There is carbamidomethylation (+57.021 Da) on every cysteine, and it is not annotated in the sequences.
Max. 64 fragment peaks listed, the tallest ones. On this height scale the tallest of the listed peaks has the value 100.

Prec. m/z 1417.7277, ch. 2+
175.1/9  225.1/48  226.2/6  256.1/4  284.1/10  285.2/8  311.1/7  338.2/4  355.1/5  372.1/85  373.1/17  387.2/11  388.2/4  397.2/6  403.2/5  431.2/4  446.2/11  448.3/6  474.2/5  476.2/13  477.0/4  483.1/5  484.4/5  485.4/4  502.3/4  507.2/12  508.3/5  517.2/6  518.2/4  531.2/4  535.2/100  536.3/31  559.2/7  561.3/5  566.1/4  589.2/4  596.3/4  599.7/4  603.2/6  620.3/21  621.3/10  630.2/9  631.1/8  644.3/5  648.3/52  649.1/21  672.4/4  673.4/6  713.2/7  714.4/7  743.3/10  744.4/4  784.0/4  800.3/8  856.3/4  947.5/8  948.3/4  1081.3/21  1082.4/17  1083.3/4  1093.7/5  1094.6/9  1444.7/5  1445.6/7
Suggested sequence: SHFYIPGYQLLAGPLTEFSPNDVLR (secure, 99%)
Modifications: none
Molecular formula: C133H196N32O37
Calculated mass: 2833.4439 Da
Mass error: -1.1 ppm
Bonds covered: 10 of 24
From protein: Uncharacterized protein (SPN3US_0013, G5DEA6)
Residues: 5-29
Taxon: Salmonella phage
Order taken from the database: S1-H2, P6-A12, G13-F18, P20-N21, V23-L24
Fragment assignments:
* 535.2 = b4
* 372.1 = b3
* 648.3 = b5
* 225.1 = b2
* 536.3 = b4+i
* 649.1 = b5+i
* 620.3 = a5
* 373.1 = b3+i
* 507.2 = a4
* 387.2 = y3
* 630.2 = b5-H2O
* 175.1 = y1
* 1094.6 = y20^2
* 800.3 = y7
* 713.2 = y6
* 517.2 = b4-H2O
* 1444.7 = y13
* 502.3 = y4

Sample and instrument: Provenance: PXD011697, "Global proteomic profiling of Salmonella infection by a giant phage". Material from Salmonella phage SPN3US was analysed. For digestion, trypsin was used. MS used: Orbitrap Fusion Lumos. Low-resolution MS/MS; allow 0.5 m/z on fragment masses.